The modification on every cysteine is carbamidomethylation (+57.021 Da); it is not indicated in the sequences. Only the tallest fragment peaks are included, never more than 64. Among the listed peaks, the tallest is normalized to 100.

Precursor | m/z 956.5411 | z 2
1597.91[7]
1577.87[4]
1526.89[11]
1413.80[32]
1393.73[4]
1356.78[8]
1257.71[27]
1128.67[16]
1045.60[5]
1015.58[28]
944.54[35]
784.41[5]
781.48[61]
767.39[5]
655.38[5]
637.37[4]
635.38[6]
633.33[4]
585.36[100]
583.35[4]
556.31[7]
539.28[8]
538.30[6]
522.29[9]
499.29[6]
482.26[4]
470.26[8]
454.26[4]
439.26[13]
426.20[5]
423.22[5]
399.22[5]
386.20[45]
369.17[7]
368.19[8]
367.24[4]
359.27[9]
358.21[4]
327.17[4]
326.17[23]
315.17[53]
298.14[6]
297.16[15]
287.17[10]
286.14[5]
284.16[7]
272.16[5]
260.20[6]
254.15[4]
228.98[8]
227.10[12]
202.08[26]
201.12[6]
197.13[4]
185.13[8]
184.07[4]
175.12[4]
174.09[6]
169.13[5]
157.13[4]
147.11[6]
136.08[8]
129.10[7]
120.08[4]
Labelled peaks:
ion	m/z
y1	147.11
y2	260.20
y3	359.27
y5	585.36
y7	781.48
y8	944.54
y9	1015.58
y10	1128.67
y11	1257.71
y12	1356.78
y13	1413.80
y14	1526.89
y15	1597.91
b2	202.08
b3	315.17
b4	386.20
b5	499.29
b6	556.31
b7	655.38
b8	784.41
y1-H2O	129.10
b2-H2O	184.07
b3-H2O	297.16
b3-NH3	298.14
b4-H2O	368.19
b4-NH3	369.17
b5-NH3	482.26
b6-H2O	538.30
b6-NH3	539.28
b7-H2O	637.37
b8-NH3	767.39
a2	174.09
a3	287.17
a4	358.21
int LA-CO	157.13
int PV-CO	169.13
int LA	185.13
int PV	197.13
int SL	201.12
int PE	227.10
int SLA-H2O	254.15
int SLA	272.16
int GVE	286.14
int VPE	326.17
int LGVE	399.22
int PVPE	423.22
int PEVL	439.26
int PVPEV	522.29
int PVPEVL	635.38
Y immonium	136.08
Candidates, best first:
1. NSLALGVEIAYPVPEVLK: 0.99
Monoisotopic mass: 1911.0717 Da
Mass error: -2.1 ppm
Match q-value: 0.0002
Stretches of unproven order: N1-S2, P12-V13, P14-E15

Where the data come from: Recorded for this sample: organism: Metallosphaera javensis and Candidatus Micrarchaeota ARM-1; material: whole cells; treatment: co-culture with symbiont ARM-1. The protease used was trypsin. Fragmentation by HCD; spectra measured on Orbitrap Exploris 480.